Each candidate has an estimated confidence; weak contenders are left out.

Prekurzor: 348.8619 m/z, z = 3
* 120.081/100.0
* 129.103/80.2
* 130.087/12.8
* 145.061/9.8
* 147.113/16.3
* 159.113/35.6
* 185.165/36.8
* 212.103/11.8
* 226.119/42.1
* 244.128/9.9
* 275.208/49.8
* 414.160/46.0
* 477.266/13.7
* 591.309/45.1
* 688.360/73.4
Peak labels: 147.113 [y1 +K]; 275.208 [y2 +K]; 477.266 [y4 +SD]; 591.309 [y5 +N]; 688.360 [y6 +P]; 145.061 [b2 +GS]; 244.128 [b3 +V]; 129.103 [y1-H2O]; 130.087 [y1-NH3]; 226.119 [b3-H2O]; 212.103 [internal PN]; 414.160 [internal PNSD]
Proposed peptides:
#1 GSVLPNSDKK (99%)
PTMs: none
Formula: C44H77N13O16
Calculated mass: 1043.5611 Da
Explained intensity: 70%
Bond coverage: 7 of 9
Protein match: Sterol carrier protein 2 (SCP2, P22307)
Protein positions: 483-492
Observed mass: 1043.564 Da
Residues the ladder does not order: G1-S2, S7-D8

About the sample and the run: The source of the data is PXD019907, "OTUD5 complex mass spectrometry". Species of origin: Homo sapiens. Affinity purification of Flag-tagged OTUD5 from nuclear extracts of a stable Hep3B cell line to identify interacting proteins, in particular E3 ubiquitin ligases. Sample conditions: strain: Hep3B; material: nuclear extract; genotype: stable Flag-OTUD5 overexpression; treatment: bait: Flag-OTUD5; medium: DMEM with 10% FBS; extract: anti-Flag M2 immunoprecipitation. The digesting enzyme was trypsin. Data were collected with HCD fragmentation on Q Exactive HF.